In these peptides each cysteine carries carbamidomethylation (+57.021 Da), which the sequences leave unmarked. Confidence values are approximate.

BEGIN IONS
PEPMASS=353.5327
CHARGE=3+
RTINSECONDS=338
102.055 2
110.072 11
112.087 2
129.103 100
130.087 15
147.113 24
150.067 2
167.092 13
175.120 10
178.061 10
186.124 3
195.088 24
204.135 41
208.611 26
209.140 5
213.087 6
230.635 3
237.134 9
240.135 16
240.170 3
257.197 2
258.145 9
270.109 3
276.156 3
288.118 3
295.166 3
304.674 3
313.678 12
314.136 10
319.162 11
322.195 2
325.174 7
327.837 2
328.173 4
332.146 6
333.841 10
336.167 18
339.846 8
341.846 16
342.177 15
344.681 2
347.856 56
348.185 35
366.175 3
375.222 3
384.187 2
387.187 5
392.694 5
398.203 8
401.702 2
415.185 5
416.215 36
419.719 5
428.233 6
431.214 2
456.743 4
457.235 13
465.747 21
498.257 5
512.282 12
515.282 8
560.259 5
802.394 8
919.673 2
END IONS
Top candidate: KKEEKPN(+0.98)GK - 99%
Elemental formula: C45H79N13O16 | Calculated monoisotopic mass: 1057.5768 Da | Precursor error: -0.5 ppm | Taxon: Homo sapiens
Ions assigned:
b2++: 129.10
precursor-NH3+++: 347.86
y2: 204.14
y4: 416.22
y4++: 208.61
y1: 147.11
y8++: 465.75
y1-NH3: 130.09
y8-NH3++: 457.24
b5-NH3++: 313.68
y3: 319.16
b4++: 258.15
y7: 802.39
y4-H2O: 398.20
b4: 515.28
b7++: 428.23
PN(+0.98) internal: 213.09
b7-NH3++: 419.72
y7-H2O++: 392.69
KEE internal: 387.19
b4-NH3: 498.26
b8++: 456.74
y6-H2O++: 328.17
PN(+0.98)G internal: 270.11
y2-H2O: 186.12
b2-NH3: 240.17
immonium E: 102.06
b2: 257.20
y7++: 401.70
b5++: 322.20

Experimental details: The material is from Homo sapiens. The sample: material: cell line; strain: TOV112D. enzyme=trypsin. Dissociation method: HCD.